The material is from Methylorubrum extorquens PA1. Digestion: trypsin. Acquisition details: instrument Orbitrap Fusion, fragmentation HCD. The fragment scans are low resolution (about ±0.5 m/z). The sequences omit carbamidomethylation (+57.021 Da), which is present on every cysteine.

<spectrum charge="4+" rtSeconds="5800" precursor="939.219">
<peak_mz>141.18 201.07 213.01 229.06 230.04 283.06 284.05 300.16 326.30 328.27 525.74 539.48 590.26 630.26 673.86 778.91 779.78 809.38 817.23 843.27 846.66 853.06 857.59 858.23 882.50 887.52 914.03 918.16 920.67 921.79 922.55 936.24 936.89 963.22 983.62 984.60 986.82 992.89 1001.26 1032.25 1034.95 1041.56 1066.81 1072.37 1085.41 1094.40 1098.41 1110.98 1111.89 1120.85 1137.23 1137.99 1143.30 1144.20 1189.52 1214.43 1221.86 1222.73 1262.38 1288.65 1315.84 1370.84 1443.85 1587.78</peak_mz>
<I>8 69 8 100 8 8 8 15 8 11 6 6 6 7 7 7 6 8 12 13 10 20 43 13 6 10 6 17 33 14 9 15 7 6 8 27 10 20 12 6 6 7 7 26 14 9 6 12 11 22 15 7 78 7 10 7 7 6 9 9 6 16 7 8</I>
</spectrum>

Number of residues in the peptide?
A total of 32 residues.

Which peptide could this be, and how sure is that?
* DLVPDLTNFYAQHASIEPWLQTETPAPEKEWK, probability 99%

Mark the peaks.
201.07 -> a2; 229.06 -> b2; 300.16 -> a3; 328.27 -> b3; 590.26 -> y4; 778.91 -> y13^2; 887.52 -> y7; 914.03 -> y23^3; 920.67 -> y15^2; 984.60 -> y8; 1001.26 -> y25^3; 1041.56 -> y17^2; 1072.37 -> y27^3; 1085.41 -> y18^2 or y9; 1110.98 -> y28^3; 1120.85 -> y19^2; 1143.30 -> y29^3; 1189.52 -> y20^2; 1288.65 -> y22^2; 1315.84 -> y11

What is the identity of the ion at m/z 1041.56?
Peak m/z 1041.56 -> y17^2: the last 17 residues (IEPWLQTETPAPEKEWK), charge 2+.